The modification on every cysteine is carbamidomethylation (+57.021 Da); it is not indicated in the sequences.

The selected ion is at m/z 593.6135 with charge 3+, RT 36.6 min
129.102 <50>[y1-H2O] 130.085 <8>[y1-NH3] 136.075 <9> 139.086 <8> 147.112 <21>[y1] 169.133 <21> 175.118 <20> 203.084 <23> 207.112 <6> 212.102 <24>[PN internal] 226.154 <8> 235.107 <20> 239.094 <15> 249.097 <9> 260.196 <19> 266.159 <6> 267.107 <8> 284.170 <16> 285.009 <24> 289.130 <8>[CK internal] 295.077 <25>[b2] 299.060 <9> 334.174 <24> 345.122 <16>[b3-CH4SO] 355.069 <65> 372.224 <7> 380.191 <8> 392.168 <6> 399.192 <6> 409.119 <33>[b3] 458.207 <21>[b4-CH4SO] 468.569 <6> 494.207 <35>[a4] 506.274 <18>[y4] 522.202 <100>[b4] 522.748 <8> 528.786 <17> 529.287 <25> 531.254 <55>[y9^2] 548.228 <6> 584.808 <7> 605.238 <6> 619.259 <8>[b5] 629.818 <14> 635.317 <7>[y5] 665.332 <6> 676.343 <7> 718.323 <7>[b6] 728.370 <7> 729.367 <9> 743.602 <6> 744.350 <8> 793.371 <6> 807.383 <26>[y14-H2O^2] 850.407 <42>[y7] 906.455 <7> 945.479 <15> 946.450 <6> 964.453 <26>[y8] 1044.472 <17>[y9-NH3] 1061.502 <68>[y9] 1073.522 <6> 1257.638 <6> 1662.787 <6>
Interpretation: M[+15.9949]M[+15.9949]NIPVPNSQEACKK - 99%
PTMs: oxidation on M1 and oxidation on M2
Chemical formula: C72H123N21O25S3
Theoretical neutral mass: 1777.8161 Da
Mass error: +1.4 ppm
Bond coverage: 10 of 14
Species: Mytilus edulis
Measured neutral mass: 1777.819 Da
Residues whose order the peaks leave open: S9-Q10, A12-K14

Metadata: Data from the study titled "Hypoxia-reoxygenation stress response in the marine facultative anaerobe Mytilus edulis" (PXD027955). Sampled organism(s): Mytilus edulis. Digestion enzyme: trypsin. MS used: Q Exactive.